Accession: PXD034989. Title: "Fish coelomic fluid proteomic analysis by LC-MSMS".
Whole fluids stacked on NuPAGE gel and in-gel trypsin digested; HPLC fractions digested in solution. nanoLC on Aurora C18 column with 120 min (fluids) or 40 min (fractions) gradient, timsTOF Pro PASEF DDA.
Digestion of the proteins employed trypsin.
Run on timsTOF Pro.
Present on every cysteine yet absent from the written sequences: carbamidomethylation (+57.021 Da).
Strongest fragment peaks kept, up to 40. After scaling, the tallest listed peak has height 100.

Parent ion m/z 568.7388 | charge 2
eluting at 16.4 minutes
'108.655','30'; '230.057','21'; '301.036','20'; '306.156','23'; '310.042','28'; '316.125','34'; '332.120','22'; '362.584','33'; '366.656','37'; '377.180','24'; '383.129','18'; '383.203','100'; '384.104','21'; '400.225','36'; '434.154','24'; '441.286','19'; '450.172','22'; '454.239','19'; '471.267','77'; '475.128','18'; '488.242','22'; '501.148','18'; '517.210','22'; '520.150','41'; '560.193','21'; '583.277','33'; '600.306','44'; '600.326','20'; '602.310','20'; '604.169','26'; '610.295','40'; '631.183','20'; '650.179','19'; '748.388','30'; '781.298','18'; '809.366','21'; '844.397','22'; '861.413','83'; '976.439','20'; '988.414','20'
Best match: CDNFEAPQR
P(correct): 99%
Formula: C46H69N15O17S; Calculated mass: 1135.4717 Da; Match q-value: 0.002
Ion assignments:
- 400.23: y3+ +PQR
- 471.27: y4+ +A
- 600.31: y5+ +E
- 861.41: y7+ +NF
- 976.44: y8+ +D
- 383.20: y3-NH3+
- 454.24: y4-NH3+
- 583.28: y5-NH3+
- 844.40: y7-NH3+
- 520.15: b4-NH3+